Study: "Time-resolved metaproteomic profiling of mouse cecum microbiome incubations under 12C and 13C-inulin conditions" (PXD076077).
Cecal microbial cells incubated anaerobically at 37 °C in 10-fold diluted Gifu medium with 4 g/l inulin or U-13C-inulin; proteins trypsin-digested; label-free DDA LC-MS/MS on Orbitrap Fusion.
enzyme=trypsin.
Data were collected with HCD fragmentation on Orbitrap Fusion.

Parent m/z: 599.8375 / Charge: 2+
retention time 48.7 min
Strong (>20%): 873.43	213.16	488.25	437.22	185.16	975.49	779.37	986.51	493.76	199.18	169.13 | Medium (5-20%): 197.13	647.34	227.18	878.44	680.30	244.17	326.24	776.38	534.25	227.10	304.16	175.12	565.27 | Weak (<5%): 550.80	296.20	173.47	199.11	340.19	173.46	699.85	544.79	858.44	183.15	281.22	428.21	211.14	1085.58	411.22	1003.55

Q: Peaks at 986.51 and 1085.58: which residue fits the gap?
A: A residue mass of 99.07, that of valine (V), matches the observed gap of 99.07.

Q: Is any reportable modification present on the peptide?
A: Modifications to report: none.

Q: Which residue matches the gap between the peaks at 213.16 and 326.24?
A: The difference is 113.08, which corresponds to leucine or isoleucine (L/I), residue mass 113.08.

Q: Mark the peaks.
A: 175.12 = y1, 304.16 = y2, 534.25 = y4, 647.34 = y5, 776.38 = y6, 873.43 = y7, 437.22 = y7++, 986.51 = y8, 493.76 = y8++, 1085.58 = y9, 213.16 = b2, 326.24 = b3, 428.21 = y7-H2O++, 185.16 = a2, 183.15 = int(IP-CO), 199.11 = int(PE-CO), 211.14 = int(IP), 227.10 = int(PE), 340.19 = int(IPE)

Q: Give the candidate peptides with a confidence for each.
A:
1) LVIPELTEER (0.99)